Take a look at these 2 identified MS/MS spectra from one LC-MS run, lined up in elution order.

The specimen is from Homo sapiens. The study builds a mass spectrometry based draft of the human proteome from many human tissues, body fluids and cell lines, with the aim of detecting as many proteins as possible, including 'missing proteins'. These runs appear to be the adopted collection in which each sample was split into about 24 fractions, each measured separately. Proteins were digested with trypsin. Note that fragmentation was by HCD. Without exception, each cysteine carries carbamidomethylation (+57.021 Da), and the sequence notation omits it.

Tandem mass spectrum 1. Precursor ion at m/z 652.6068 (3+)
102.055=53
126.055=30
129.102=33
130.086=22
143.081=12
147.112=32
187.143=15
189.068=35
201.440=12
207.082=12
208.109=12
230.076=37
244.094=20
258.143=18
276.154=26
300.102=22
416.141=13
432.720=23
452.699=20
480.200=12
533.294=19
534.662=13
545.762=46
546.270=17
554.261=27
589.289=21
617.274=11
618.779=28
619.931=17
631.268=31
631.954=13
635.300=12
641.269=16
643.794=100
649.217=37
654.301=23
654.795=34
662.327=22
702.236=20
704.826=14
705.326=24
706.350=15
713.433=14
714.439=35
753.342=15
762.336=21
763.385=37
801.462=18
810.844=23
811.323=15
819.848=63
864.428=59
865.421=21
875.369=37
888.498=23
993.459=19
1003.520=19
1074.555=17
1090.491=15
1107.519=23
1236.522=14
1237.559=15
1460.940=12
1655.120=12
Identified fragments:
- 147.112: y1 +K
- 276.154: y2 +E
- 533.294: y4 +KE
- 662.327: y5 +E
- 763.385: y6 +T
- 864.428: y7 +T
- 432.720: y7²⁺
- 993.459: y8 +E
- 1107.519: y9 +N
- 554.261: y9²⁺
- 618.779: y10²⁺ +E
- 654.301: y11²⁺ +A
- 704.826: y12²⁺ +T
- 762.336: y13²⁺ +D
- 649.217: b5
- 129.102: y1-H2O
- 130.086: y1-NH3
- 258.143: y2-H2O
- 1090.491: y9-NH3
- 753.342: y13-H2O²⁺
- 810.844: y14-NH3²⁺
- 102.055: imm. E
- 705.326: y12²⁺ isotope
Proposed sequence: (+43.01)-M(+15.99)QNDTAENETTEKEEK
Confidence: 0.99
Order taken from the database: M1-N3, K13-E14

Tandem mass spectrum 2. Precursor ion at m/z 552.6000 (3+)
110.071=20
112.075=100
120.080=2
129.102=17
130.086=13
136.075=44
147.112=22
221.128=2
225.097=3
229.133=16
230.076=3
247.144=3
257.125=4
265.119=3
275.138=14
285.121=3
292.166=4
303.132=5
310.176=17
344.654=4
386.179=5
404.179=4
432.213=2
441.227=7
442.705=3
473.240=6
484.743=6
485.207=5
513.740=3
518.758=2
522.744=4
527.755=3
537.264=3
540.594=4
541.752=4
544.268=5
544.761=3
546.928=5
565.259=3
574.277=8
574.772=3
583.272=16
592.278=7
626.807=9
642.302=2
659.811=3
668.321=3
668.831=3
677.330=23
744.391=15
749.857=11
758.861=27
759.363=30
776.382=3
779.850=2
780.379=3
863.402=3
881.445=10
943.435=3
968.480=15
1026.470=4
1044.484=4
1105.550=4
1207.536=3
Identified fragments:
- 147.112: y1 +K
- 310.176: y2 +Y
- 473.240: y3 +Y
- 744.391: y6 +GIT
- 881.445: y7 +H
- 441.227: y7²⁺
- 968.480: y8 +S
- 484.743: y8²⁺
- 626.807: y10²⁺ +FH
- 677.330: y11²⁺ +T
- 758.861: y12²⁺ +Y
- 303.132: b2 +(+42.01)-PY
- 404.179: b3 +T
- 344.654: b5²⁺ +FH
- 485.207: b8²⁺ +SHG
- 541.752: b9²⁺ +I
- 592.278: b10²⁺ +T
- 129.102: y1-H2O
- 130.086: y1-NH3
- 292.166: y2-H2O
- 544.268: y9-H2O²⁺
- 544.761: y9-NH3²⁺
- 668.321: y11-H2O²⁺
- 749.857: y12-H2O²⁺
- 285.121: b2-H2O
- 583.272: b10-H2O²⁺
- 112.075: a1
- 275.138: a2
- 546.928: prec-NH3³⁺
- 225.097: int(HS)
- 265.119: int(YT)
- 386.179: int(TFH)
- 110.071: imm. H
- 120.080: imm. F
- 136.075: imm. Y
- 759.363: y12²⁺ isotope
Proposed sequence: (+42.01)-PYTFHSHGITYYK
Confidence: 0.99
Order taken from the database: F4-H5